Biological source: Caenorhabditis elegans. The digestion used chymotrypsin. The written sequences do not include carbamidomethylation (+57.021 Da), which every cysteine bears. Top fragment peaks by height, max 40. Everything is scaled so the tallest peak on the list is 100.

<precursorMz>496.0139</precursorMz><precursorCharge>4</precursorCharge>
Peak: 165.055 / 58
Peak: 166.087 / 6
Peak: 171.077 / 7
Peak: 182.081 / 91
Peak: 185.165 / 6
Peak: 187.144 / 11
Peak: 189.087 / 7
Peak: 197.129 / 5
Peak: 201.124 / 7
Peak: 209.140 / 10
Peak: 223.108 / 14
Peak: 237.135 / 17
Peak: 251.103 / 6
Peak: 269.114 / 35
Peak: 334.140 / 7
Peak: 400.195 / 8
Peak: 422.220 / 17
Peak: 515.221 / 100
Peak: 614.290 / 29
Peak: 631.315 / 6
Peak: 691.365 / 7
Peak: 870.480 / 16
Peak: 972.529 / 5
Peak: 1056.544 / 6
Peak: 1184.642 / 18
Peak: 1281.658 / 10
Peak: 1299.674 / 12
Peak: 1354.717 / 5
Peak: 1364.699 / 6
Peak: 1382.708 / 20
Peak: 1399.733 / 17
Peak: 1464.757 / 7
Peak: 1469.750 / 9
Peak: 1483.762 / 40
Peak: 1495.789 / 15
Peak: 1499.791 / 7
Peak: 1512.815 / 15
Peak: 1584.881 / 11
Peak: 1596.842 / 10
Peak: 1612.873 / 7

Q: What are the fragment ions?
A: 182.081 -> y1 | 269.114 -> y2 | 400.195 -> b3 | 515.221 -> b4 | 614.290 -> b5 | 870.480 -> b7 | 1056.544 -> b9 | 1184.642 -> b10 | 1399.733 -> b12 | 1512.815 -> b13 | 251.103 -> y2-18 | 1281.658 -> b11-17 | 1382.708 -> b12-17 | 691.365 -> b12-18^2 | 1495.789 -> b13-17 | 171.077 -> int(TS-18) | 189.087 -> int(TS) | 201.124 -> int(VT)

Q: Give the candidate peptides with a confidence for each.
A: {"DRQDVKKGEKNTIVTSY": "high"}